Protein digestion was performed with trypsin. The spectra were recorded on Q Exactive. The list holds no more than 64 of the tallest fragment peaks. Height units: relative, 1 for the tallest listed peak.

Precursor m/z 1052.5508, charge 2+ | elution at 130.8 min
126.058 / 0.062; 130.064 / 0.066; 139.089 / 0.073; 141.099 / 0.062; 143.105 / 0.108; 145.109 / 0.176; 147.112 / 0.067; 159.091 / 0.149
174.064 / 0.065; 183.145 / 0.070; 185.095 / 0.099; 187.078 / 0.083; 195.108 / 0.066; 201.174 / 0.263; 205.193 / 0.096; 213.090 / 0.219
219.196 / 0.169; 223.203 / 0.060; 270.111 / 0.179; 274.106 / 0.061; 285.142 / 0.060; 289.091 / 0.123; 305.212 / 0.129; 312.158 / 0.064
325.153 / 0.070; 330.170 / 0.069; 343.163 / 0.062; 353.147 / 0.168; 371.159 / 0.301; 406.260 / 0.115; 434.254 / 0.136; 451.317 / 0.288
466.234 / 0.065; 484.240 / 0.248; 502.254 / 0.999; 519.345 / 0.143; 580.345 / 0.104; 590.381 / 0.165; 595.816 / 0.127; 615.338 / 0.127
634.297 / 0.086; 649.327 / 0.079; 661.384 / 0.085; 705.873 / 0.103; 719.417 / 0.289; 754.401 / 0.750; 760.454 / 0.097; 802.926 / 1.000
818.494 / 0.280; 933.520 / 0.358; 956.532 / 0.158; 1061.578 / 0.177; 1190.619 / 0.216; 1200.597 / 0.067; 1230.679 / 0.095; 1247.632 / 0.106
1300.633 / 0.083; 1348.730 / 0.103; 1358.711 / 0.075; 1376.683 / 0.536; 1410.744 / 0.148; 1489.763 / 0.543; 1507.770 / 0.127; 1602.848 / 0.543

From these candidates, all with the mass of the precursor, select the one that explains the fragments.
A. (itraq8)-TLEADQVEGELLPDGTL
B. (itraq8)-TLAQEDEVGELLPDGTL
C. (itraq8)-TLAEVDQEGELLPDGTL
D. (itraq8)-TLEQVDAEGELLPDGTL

C fits best.

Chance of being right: 0.99
Fragment annotation: 502.254 is y5 | 1489.763 is b11 | 1602.848 is b12 | 1376.683 is b10 | 933.520 is b6 | 371.159 is internal PDGT | 719.417 is b4 | 818.494 is b5 | 484.240 is y5-H2O | 1190.619 is b8 | 270.111 is internal PDG | 1061.578 is b7 | 590.381 is b3 | 519.345 is b2 | 305.212 is tag ion | 615.338 is y6 | 406.260 is b1 | 1247.632 is b9 | 343.163 is internal VDQ